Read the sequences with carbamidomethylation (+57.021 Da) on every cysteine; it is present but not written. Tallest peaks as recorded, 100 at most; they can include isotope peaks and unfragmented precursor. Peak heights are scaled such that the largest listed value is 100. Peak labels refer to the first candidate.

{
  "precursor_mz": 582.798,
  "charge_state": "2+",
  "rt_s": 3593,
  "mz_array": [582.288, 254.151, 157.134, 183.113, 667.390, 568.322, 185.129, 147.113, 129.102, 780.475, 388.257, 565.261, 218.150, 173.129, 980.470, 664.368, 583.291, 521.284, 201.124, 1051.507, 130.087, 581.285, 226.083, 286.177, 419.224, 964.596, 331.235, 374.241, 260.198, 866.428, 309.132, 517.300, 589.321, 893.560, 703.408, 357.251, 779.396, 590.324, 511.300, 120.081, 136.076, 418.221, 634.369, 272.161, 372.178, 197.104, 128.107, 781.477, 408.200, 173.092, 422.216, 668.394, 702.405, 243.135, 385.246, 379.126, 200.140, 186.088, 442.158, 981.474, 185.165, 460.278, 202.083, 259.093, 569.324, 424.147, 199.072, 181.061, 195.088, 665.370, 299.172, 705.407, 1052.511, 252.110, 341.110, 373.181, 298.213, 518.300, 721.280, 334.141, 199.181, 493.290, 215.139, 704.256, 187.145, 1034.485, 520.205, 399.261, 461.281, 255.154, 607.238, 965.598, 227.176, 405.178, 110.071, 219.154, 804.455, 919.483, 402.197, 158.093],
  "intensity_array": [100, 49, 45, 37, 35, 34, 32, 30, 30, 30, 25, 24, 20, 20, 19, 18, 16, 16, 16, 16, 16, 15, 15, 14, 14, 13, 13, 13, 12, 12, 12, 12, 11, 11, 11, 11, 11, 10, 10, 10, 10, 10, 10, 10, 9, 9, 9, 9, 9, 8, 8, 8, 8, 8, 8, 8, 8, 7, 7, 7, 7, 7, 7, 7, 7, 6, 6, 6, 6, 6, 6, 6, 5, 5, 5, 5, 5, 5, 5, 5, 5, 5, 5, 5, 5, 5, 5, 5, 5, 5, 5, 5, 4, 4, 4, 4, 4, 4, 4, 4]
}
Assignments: y1+ at 147.113; y2+ at 260.198; y3+ at 331.235; y4+ at 388.257; y5+ at 517.300; y6+ at 664.368; y7+ at 779.396; y8+ at 866.428; y9+ at 980.470; y10+ at 1051.507; b2+ at 185.129; b3+ at 299.172; y1-H2O+ at 129.102; y1-NH3+ at 130.087; y10-NH3+ at 1034.485; a2+ at 157.134; internal FEG at 334.141; internal FEGA at 405.178; immonium F at 120.081; y5+ M+1 at 518.300; y6+ M+1 at 665.370; y9+ M+1 at 981.474; y10+ M+1 at 1052.511
Match: IANSDFEGAIK - confident
Formula: C51H81N13O18
Protein match: Riboflavin biosynthesis protein (ribF, D5RBN4)
Order taken from the database: none

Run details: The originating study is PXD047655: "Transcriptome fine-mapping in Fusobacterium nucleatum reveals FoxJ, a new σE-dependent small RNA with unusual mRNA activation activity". The specimen is from Fusobacterium nucleatum subsp. nucleatum ATCC 23726. Sample details: strain: ATCC 23726; material: cells; genome: NZ_CP028109.1. Proteolysis: trypsin. Peptides were fragmented with HCD and the spectra were recorded on Orbitrap Fusion.